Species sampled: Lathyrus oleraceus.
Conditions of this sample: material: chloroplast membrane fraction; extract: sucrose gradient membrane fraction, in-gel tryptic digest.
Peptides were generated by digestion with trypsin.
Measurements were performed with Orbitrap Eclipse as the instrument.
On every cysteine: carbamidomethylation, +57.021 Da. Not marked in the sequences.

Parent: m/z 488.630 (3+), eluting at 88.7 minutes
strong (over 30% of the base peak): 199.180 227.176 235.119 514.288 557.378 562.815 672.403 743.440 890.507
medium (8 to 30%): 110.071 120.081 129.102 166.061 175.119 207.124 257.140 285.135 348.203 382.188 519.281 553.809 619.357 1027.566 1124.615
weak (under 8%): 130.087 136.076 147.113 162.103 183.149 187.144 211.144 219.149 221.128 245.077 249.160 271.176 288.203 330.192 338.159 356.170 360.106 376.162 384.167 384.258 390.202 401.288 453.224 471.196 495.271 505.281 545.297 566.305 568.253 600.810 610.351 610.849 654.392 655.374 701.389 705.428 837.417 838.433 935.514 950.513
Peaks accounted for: imm H at 110.071, imm F at 120.081, y1 at 175.119, int. IP-28 at 183.149, a2 at 199.180, int. PH-28 at 207.124, int. IP at 211.144, b2 at 227.176, int. PH at 235.119, int. HF-28 at 257.140, y2-17 at 271.176, int. HF at 285.135, y2 at 288.203, int. IPH at 348.203, int. HFA at 356.170, int. PHF at 382.188, y3-17 at 384.258, y3 at 401.288, int. PHFA at 453.224, int. HFAN(+0.98) at 471.196, int. IPHF at 495.271, y9^2+ at 514.288, y5 at 557.378, y10^2+ at 562.815, int. PHFAN(+0.98) at 568.253, y11-17^2+ at 610.849, y11^2+ at 619.357, y6-17 at 655.374, y6 at 672.403, y7 at 743.440, y8 at 890.507, y9 at 1027.566, y10 at 1124.615
Putative peptide: ILIPHFAN(+0.98)GVLLR - 0.99
Modifications: deamidation on N8
Elemental formula: C70H114N18O16
Calculated mass: 1462.8660 Da
Explained intensity: 85%
Backbone bonds with an ion: 10 of 12
Protein: Embryo defective 1273 (KIW84_063013, A0A9D4W8Z4)
Position in protein: 205-217
Taxon: Pisum sativum
Neutral mass: 1462.868 Da
Residues the ladder does not order: G9-V10